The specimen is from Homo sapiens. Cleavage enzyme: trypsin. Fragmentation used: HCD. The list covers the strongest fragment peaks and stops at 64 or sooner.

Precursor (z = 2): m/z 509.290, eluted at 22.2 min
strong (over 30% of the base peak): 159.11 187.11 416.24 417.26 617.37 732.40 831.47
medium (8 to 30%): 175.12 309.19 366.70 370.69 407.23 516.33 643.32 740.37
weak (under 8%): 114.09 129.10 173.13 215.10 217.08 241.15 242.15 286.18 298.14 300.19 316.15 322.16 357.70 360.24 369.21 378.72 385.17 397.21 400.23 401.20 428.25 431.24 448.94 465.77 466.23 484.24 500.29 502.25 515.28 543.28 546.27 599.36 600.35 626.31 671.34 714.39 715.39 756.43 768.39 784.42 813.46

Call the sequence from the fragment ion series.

Precursor m/z 509.290 at 2+ works out to 1016.565 Da neutral mass.

Beginning at water plus a proton (19.018), read the y ions from the C-terminus:
y1 175.12: +156.10 = R
y3 360.24: +185.12 = a gap, perhaps G + K
y4 417.26: +57.02 = G
y5 516.33: +99.07 = V
y6 617.37: +101.04 = T
y7 732.40: +115.03 = D
y8 831.47: +99.07 = V
Whole peptide (MH+) minus the last y ion: 186.10 = a gap, perhaps S + V

b fragments, read from the N-terminus, starting with one proton (1.007):
b2 187.11: +186.10 = a gap, perhaps S + V
b3 286.18: +99.07 = V
b4 401.20: +115.02 = D
b5 502.25: +101.05 = T

Reading, N- to C-terminus: [gap 186.10]VDTVG[gap 185.12]R (unresolved stretches are given as masses).

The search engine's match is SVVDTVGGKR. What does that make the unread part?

SV accounts for the 186.10 gap (calc. 186.100).
GK accounts for the 185.12 gap (calc. 185.116).
Total: 1016.561 Da calculated, 1016.565 Da from the precursor.

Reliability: almost certain
Fragment annotation: y8 = 831.47 | a2 = 159.11 | y7 = 732.40 | b2 = 187.11 | y6 = 617.37 | y8^2+ = 416.24 | y4 = 417.26 | y5 = 516.33 | y1 = 175.12 | y7^2+ = 366.70 | y8-H2O^2+ = 407.23 | y6^2+ = 309.19 | y8-H2O = 813.46 | b3 = 286.18 | internal VD = 215.10 | y3 = 360.24 | y9^2+ = 465.77 | y7-H2O = 714.39 | internal VDT = 316.15 | internal VDT-H2O = 298.14 | b4 = 401.20 | b5-H2O = 484.24 | p-H2O^2+ = 500.29 | b5 = 502.25 | y6-H2O^2+ = 300.19 | y4-NH3 = 400.23 | y7-H2O^2+ = 357.70 | internal DT = 217.08 | y6-NH3 = 600.35 | y6-H2O = 599.36